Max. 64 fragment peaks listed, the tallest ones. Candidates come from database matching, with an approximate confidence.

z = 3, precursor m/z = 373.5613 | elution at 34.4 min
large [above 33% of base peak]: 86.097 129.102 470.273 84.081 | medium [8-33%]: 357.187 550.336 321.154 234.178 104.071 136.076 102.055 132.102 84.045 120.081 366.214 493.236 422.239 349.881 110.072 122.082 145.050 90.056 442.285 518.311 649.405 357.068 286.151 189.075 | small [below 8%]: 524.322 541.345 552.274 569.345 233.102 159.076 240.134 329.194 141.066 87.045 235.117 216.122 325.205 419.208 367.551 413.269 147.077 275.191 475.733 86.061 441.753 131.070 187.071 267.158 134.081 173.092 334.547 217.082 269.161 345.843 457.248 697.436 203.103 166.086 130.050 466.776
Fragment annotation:
mz,ion
90.056,y1
147.077,y2
422.239,y4
550.336,y5
649.405,y6
325.205,y6 2+
286.151,b2
357.187,b3
470.273,b4
569.345,b5
697.436,b6
413.269,b7 2+
267.158,y5-NH3 2+
329.194,a3
541.345,a5
84.045,imm. E-H2O
84.081,imm. K-NH3
86.097,imm. L/I
102.055,imm. E
120.081,imm. F
Peptide: REALVKKFGA
Probability: 99%
Modified residues: none | Formula: C51H87N15O13 | Intensity explained: 47% | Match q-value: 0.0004 | Species: Homo sapiens | Precursor neutral mass: 1117.662 Da

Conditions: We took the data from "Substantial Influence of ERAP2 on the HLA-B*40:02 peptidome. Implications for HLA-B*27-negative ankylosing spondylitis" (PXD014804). The analysed material came from Homo sapiens. No protease step here; the peptides were measured undigested. MS2 spectra: HCD, acquired on Q Exactive.